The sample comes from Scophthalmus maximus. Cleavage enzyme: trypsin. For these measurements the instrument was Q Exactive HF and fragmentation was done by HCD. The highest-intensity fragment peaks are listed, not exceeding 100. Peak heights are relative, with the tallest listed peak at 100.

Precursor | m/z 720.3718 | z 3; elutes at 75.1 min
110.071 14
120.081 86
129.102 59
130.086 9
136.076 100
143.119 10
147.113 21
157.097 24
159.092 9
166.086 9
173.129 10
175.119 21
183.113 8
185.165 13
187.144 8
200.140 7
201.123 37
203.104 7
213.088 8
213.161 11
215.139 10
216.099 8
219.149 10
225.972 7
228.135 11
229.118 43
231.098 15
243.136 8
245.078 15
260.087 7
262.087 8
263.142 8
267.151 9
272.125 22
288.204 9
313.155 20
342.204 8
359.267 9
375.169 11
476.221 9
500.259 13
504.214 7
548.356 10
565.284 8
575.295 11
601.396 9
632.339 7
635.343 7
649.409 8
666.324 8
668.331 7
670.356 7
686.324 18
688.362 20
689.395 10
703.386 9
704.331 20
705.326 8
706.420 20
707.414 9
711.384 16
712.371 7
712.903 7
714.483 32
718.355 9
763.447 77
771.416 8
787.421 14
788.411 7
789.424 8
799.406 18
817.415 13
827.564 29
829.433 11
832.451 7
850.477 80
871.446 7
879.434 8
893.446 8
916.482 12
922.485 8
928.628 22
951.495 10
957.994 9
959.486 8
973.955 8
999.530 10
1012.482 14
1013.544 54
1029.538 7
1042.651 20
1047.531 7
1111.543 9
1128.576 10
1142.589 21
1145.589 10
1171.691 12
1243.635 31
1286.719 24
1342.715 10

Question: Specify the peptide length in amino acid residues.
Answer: It has 19 residues.

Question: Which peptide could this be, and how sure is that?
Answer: VEITC[Carbamidomethyl]TIVTEYSGGTFLLR
Confidence: 99%

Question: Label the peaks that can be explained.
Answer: imm F at 120.08, imm Y at 136.08, y(1)+ at 175.12, int(IV-CO) at 185.17, int(IT-CO) at 187.14, a(2)+ at 201.12, int(TE-CO) at 203.10, int(TE-H2O) at 213.09, int(IV) at 213.16, int(IT) at 215.14, int(GGT) at 216.10, b(2)+ at 229.12, int(TE) at 231.10, int(EI) at 243.14, int(TC[Carbamidomethyl]) at 262.09, y(2)+ at 288.20, b(3)+ at 342.20, int(ITC[Carbamidomethyl]) at 375.17, int(ITC[Carbamidomethyl]T) at 476.22, int(EITC[Carbamidomethyl]) at 504.21, y(4)+ at 548.36, y(5)+ at 649.41, b(6)-H2O+ at 686.32, y(6)-NH3+ at 689.40, b(6)+ at 704.33, y(6)+ at 706.42, y(7)+ at 763.45, a(7)+ at 789.42, b(7)-H2O+ at 799.41, b(7)+ at 817.42, y(8)+ at 850.48, b(8)+ at 916.48, b(9)-H2O+ at 999.53, y(9)+ at 1013.54, y(10)+ at 1142.59, y(11)+ at 1243.64, y(12)+ at 1342.72

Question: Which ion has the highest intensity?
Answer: Ion imm Y is the peak at m/z 136.076: the immonium ion of tyrosine.

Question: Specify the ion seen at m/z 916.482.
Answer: The signal at m/z 916.482 corresponds to b(8)+, namely the first 8 residues (VEITCTIV), charge 1+.

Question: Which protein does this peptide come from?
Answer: Soluble scavenger receptor cysteine-rich domain-containing protein SSC5D (SMAX5B_008157, A0A2U9CTD0), residues 1194 to 1212 (shared; other genes: 1).